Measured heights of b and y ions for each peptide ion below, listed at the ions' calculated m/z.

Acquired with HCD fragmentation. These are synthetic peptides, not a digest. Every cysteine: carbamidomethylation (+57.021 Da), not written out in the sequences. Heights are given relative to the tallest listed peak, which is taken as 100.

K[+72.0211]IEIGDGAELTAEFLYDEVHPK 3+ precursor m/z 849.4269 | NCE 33
147.113  17.3 [y1]
244.166  55.9 [y2]
314.207  61.8 [b2]
381.224  47.1 [y3]
393.206  5.3 [b7++]
428.724  10.8 [b8++]
443.250  72.2 [b3]
444.217  2.7 [y7++]
480.293  13.9 [y4]
493.245  8.2 [b9++]
549.787  4.7 [b10++]
556.334  24.3 [b4]
600.311  12.7 [b11++]
609.336  22.3 [y5]
613.356  4.5 [b5]
638.814  3.2 [y10++]
700.351  3.7 [b13++]
724.362  41.9 [y6]
728.383  7.8 [b6]
785.404  14.2 [b7]
856.441  25.0 [b8]
887.426  100.0 [y7]
967.463  12.7 [y17++]
985.484  63.5 [b9]
995.973  4.3 [y18++]
1000.510  59.7 [y8]
1052.515  4.7 [y19++]
1098.568  13.3 [b10]
1147.578  72.5 [y9]
1200.584  8.1 [b21++]
1270.652  3.8 [b12]
1276.621  47.5 [y10]
1347.658  51.4 [y11]
1399.695  6.4 [b13]
1448.706  60.8 [y12]
1561.790  17.1 [y13]
1690.832  9.0 [y14]

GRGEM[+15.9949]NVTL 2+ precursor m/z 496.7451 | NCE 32
132.102  25.0 [y1]
214.130  3.0 [b2]
233.150  75.0 [y2]
274.118  11.0 [b5++]
331.140  13.0 [b6++]
380.674  11.0 [b7++]
400.194  13.0 [b4]
431.198  26.0 [b8++]
547.229  30.0 [b5]
661.272  100.0 [b6]
760.341  50.0 [b7]
861.388  16.0 [b8]

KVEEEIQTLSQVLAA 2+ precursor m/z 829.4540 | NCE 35
161.092  46.0 [y2]
228.171  10.0 [b2]
274.176  22.0 [y3]
357.213  20.0 [b3]
428.724  26.0 [b7++]
479.248  82.0 [b8++]
486.256  22.0 [b4]
501.303  6.0 [y5]
535.790  30.0 [b9++]
579.306  52.0 [b10++]
615.298  42.0 [b5]
643.335  19.0 [b11++]
692.870  68.0 [b12++]
728.383  82.0 [b6]
856.441  84.0 [b7]
957.489  100.0 [b8]
1070.573  58.0 [b9]
1157.605  30.0 [b10]
1285.663  37.0 [b11]
1384.732  14.0 [b12]